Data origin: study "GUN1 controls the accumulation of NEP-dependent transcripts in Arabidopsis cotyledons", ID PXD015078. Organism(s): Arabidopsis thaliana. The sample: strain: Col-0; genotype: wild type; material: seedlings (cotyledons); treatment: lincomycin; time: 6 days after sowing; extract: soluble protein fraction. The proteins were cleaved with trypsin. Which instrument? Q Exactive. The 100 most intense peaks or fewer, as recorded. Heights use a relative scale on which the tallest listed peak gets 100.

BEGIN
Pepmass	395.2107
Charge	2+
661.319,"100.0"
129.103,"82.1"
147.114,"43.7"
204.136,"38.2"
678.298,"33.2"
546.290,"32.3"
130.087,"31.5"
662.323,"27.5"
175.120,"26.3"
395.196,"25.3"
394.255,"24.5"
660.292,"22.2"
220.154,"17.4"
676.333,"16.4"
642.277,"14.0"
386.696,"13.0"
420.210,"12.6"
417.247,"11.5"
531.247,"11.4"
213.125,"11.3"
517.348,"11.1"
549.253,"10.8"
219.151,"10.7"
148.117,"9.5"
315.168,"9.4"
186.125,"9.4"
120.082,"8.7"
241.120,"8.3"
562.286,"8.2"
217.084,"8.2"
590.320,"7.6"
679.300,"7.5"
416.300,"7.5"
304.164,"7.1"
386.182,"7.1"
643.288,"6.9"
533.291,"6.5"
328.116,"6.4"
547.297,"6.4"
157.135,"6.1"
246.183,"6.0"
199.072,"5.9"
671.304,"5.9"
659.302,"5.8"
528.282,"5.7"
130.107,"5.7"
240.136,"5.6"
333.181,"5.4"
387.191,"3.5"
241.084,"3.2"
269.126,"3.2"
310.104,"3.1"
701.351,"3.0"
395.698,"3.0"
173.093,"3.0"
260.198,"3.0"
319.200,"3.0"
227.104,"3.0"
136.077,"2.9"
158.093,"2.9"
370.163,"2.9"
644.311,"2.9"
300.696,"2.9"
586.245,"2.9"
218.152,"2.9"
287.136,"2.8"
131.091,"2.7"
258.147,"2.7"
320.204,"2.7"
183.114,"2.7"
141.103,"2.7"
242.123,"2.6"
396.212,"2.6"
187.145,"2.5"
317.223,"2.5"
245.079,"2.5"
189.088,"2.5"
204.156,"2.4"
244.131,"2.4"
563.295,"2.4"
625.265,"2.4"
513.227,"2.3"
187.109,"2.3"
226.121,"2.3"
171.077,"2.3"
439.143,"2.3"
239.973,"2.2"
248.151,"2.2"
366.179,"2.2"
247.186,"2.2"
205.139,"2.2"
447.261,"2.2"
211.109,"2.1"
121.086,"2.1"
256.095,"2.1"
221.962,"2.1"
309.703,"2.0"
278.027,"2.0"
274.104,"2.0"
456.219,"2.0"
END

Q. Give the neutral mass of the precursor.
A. It comes to 788.407 Da, via (m/z − 1.00728) × 2.

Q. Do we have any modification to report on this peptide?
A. No, none to report.

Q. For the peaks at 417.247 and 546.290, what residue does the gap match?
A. The observed gap, 129.043, agrees with the residue mass of glutamate (E), 129.043.

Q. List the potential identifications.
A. KDENVGK (high, 95%)

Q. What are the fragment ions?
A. 147.114 [y1], 204.136 [y2], 417.247 [y4], 546.290 [y5], 661.319 [y6], 244.131 [b2], 129.103 [y1-H2O], 130.087 [y1-NH3], 186.125 [y2-H2O], 187.109 [y2-NH3], 528.282 [y5-H2O], 226.121 [b2-H2O], 227.104 [b2-NH3], 386.696 [precursor-NH3²⁺], 130.107 [y1-H2O 13C], 131.091 [y1-NH3 13C], 148.117 [y1 13C], 205.139 [y2 13C], 547.297 [y5 13C], 662.323 [y6 13C]